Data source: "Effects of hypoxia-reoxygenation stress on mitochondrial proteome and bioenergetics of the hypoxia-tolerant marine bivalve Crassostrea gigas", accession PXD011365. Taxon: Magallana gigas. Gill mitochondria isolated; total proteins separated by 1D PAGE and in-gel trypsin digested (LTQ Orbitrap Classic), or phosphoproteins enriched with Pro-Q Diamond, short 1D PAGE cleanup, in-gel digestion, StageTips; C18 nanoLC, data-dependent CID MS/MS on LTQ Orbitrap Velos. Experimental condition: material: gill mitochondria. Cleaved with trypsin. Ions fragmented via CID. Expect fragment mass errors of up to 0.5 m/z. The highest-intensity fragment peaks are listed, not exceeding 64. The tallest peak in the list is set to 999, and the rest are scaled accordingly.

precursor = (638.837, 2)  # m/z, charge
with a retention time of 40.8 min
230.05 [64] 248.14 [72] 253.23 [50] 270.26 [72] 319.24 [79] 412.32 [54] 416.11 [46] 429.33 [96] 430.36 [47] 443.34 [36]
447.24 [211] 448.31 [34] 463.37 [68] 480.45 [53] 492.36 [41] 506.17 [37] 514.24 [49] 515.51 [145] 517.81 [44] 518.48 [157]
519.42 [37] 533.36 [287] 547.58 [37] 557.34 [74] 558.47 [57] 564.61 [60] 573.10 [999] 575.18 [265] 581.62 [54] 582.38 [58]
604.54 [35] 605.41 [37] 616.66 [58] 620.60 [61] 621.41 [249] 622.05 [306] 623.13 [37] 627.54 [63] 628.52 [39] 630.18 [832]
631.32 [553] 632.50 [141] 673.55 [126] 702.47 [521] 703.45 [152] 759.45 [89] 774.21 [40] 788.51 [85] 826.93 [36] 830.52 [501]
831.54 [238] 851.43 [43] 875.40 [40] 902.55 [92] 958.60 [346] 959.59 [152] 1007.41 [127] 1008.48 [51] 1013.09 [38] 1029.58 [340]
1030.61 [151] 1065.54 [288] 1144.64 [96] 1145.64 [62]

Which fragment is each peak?
y2 (248.14), y3 (319.24), y4 (447.24), y5 (575.18), y7 (759.45), y9 (1007.41), y10(2+) (582.38), b2 (270.26), b4 (518.48), b6 (702.47), b7 (830.52), b8 (958.60), b9 (1029.58), b9(2+) (515.51), b10 (1144.64), b10(2+) (573.10), y2-H2O (230.05), y5-H2O (557.34), b2-NH3 (253.23), p-H2O(2+) (630.18), y4 M+1 (448.31), b4 M+1 (519.42), b6 M+1 (703.45), b7 M+1 (831.54), b8 M+1 (959.59), y9 M+1 (1008.48), b9 M+1 (1030.61)

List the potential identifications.
  IRTFLAQQADN [high, 99%]

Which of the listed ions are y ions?
y2, y3, y4, y5, y7, y9 and y10.

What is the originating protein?
Transcription and mRNA export factor ENY2 (A0A8W8KJL4), residues 91 to 101.

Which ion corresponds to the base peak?
m/z 573.10 = b10(2+); the first 10 residues (IRTFLAQQAD), charge 2+.